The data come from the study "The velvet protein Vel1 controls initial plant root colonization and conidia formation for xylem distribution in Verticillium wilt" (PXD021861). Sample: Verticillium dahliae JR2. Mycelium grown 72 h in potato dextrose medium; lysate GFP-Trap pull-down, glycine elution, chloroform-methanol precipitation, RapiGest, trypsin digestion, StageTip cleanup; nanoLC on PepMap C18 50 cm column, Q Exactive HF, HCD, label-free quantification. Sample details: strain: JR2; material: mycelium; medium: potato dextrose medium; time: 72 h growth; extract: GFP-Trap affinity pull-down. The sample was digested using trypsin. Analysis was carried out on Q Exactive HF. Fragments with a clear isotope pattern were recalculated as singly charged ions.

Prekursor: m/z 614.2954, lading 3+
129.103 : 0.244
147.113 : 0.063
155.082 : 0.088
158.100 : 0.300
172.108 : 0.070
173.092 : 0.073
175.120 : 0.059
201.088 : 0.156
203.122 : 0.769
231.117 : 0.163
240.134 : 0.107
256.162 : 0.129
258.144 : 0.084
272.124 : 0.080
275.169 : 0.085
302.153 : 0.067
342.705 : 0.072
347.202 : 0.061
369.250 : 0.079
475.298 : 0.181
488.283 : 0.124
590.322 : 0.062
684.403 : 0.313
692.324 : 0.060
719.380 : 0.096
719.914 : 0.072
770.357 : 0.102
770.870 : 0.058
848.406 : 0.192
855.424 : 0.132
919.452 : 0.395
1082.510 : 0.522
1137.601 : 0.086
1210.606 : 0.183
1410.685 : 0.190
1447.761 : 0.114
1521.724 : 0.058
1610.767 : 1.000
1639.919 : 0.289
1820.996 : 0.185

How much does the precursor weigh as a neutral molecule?
Applying (m/z − 1.00728) × 3 yields 1839.864 Da.

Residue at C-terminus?
Arginine, R.

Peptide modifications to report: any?
No modifications to list.

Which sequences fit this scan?
MVAEAEKYAEEDKATR [firm]

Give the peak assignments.
y1 +R 175.120 | y3 +AT 347.202 | y4 +K 475.298 | y5 +D 590.322 | y6 +E 719.380 | y7 +E 848.406 | y8 +A 919.452 | y9 +Y 1082.510 | y10 +K 1210.606 | y12 +AE 1410.685 | y13++ +E 770.357 | y14 +A 1610.767 | y15++ +V 855.424 | b2 +MV 231.117 | b3 +A 302.153 | y13-H2O 1521.724 | a2 203.122 | int AT-H2O 155.082 | int AT 173.092 | int AE 201.088 | int EK-H2O 240.134 | int EK 258.144 | int AEA 272.124

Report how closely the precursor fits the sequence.
Theoretical m/z 614.2964; mass error -1.6 ppm.